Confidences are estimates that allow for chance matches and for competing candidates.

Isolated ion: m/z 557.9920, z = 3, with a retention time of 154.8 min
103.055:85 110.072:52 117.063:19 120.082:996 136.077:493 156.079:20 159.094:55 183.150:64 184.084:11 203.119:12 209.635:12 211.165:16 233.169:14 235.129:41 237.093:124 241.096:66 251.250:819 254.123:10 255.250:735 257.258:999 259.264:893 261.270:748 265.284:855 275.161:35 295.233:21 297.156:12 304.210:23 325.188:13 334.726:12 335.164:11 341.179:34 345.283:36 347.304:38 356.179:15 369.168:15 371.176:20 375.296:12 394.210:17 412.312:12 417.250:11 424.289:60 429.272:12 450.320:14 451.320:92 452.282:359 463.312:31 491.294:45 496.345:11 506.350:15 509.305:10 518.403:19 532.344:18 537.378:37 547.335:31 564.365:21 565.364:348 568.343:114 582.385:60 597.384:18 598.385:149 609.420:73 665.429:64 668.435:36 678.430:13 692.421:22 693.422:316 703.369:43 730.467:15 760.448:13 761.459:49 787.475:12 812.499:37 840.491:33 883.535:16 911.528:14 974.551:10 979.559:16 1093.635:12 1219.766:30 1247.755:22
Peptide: [TMTpro]-FLQFAYFK[TMTpro]
Chance of being right: 90%
Modified residues: a TMTpro tag on the N-terminus and a TMTpro tag on K8 | Molecular formula: C72[13C]14H124N12[15N]4O17 | Precursor error: -8.3 ppm | Intensity explained: 31% | Cleavages seen: 7 of 7 | Order taken from the database: none
Labelled peaks:
120.08: imm F
136.08: imm Y
424.29: a1
451.32: y1
452.28: b1
565.36: b2
598.39: y2
665.43: a3
693.42: b3
761.46: y3
812.50: a4
840.49: b4
883.54: a5
911.53: b5
979.56: y5

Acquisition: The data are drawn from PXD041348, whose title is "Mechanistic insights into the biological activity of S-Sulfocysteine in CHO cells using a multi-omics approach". Sample source (organism): Cricetulus griseus. Sample details: run type: fraction series; strain: CHO-K1 GS; material: cells; extract: tryptic peptides, high pH reversed-phase fraction; fraction: fraction 4. Digestion of the proteins employed trypsin. These spectra were measured on timsTOF Pro.